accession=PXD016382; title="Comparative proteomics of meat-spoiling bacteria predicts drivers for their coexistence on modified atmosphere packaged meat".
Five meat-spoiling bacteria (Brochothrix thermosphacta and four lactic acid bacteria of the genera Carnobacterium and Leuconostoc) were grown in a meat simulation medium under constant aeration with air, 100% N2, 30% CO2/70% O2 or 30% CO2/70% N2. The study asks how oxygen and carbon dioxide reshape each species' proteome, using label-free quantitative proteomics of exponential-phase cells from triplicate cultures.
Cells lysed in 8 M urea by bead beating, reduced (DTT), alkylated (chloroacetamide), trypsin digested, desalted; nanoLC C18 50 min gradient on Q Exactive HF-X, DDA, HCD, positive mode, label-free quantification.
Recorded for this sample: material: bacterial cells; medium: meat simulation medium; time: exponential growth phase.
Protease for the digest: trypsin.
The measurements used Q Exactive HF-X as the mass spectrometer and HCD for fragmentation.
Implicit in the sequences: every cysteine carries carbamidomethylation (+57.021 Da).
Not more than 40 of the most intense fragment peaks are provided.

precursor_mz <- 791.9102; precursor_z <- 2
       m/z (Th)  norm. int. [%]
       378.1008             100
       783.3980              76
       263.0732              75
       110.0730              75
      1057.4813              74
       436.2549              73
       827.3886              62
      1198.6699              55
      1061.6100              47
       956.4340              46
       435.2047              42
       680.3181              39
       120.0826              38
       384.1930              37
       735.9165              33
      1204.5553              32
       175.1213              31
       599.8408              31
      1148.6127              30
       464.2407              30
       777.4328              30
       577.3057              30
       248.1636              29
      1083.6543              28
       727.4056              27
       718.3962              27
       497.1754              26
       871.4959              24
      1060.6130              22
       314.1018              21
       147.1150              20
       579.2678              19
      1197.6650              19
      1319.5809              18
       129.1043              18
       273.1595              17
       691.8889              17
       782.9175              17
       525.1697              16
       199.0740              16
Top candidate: RYDEVTGETILMR - about even
Neutral mass: 1581.806 Da
Assigned peaks:
783.3980 p-NH3++
435.2047 b3
175.1213 y1
1148.6127 y10